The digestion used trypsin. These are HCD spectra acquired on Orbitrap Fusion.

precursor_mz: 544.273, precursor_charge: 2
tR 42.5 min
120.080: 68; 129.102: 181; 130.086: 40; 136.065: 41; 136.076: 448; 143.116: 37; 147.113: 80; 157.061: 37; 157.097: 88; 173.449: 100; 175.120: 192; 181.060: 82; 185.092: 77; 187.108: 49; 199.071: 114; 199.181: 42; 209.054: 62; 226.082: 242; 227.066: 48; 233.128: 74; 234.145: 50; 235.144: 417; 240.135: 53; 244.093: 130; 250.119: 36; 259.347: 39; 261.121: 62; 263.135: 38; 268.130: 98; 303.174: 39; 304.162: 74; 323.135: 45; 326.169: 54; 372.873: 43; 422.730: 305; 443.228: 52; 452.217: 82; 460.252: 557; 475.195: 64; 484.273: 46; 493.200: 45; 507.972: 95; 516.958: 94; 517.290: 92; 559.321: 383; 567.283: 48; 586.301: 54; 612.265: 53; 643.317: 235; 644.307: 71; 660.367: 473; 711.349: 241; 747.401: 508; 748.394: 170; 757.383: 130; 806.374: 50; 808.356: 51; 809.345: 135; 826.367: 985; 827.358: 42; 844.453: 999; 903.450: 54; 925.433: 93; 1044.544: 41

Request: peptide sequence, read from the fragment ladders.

Since the precursor at m/z 544.273 has charge 2+, its neutral mass is 1086.531 Da.

y ladder as read from the C-terminus, with water plus a proton (19.018) as the base:
y1 175.120: +156.102 = R
y2 304.162: +129.042 = E
y? 460.252: +156.090 = possibly R, or G + V
y? 559.321: +99.069 = V
y? 660.367: +101.046 = T
y? 747.401: +87.034 = S
y? 844.453: +97.052 = P
From the last y ion to the intact peptide (MH+): 243.09 = possibly D + Q, or E + N, or G + W

Combined: (243.09 Da)PSTV(156.090 Da)ER. These steps give only the mass of each gap.

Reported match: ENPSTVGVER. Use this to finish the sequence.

- EN: calculated 243.086, observed 243.09
- GV: calculated 156.090, observed 156.090
The whole peptide comes to 1086.531 Da, against 1086.531 measured.

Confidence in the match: confident, 99%
Peak assignments:
VG-CO internal: 129.102
VG internal: 157.097
y1+: 175.120
PS internal: 185.092
b2-H2O+: 226.082
b2-NH3+: 227.066
b2+: 244.093
y2+: 304.162
b3-H2O+: 323.135
y8++: 422.730
y4-NH3+: 443.228
y4+: 460.252
y5+: 559.321
y6+: 660.367
y7+: 747.401
y8+: 844.453